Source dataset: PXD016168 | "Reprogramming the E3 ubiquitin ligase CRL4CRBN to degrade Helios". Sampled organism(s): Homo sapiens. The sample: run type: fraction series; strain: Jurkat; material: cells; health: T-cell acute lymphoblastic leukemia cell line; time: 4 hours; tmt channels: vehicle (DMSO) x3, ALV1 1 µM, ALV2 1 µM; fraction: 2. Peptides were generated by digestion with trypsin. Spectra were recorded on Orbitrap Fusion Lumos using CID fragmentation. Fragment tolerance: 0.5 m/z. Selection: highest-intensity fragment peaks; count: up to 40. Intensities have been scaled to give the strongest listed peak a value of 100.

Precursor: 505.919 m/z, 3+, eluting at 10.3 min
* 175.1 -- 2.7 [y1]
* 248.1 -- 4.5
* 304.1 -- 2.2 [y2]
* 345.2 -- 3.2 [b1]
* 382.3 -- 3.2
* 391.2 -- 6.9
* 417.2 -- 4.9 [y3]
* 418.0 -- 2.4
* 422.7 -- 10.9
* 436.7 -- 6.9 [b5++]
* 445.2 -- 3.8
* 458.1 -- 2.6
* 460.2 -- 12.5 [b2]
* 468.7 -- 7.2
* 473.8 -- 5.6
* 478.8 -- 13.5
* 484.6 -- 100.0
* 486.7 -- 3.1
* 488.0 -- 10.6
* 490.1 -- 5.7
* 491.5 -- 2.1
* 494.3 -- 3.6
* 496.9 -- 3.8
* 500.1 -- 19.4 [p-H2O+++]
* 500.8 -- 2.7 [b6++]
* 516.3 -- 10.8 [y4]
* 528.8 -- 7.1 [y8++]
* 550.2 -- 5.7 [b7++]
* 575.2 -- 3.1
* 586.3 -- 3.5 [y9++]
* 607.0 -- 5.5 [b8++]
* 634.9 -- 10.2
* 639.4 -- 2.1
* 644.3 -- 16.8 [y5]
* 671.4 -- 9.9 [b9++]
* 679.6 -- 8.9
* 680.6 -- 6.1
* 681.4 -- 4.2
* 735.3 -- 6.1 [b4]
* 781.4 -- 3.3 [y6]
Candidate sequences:
* [+229.1629]-DDM[+15.9949]QHQVLER (almost certain, 99%)
Modifications: a TMT 6/10/11-plex tag on the N-terminus and oxidation on M3
Elemental formula: C59[13C]4H103N18[15N]O22S
Bonds covered: 8 of 9
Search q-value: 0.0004
Source protein: Dedicator of cytokinesis protein 2 (DOCK2, Q92608)
Precursor neutral mass: 1514.735 Da
Residues the ladder does not order: M3-Q4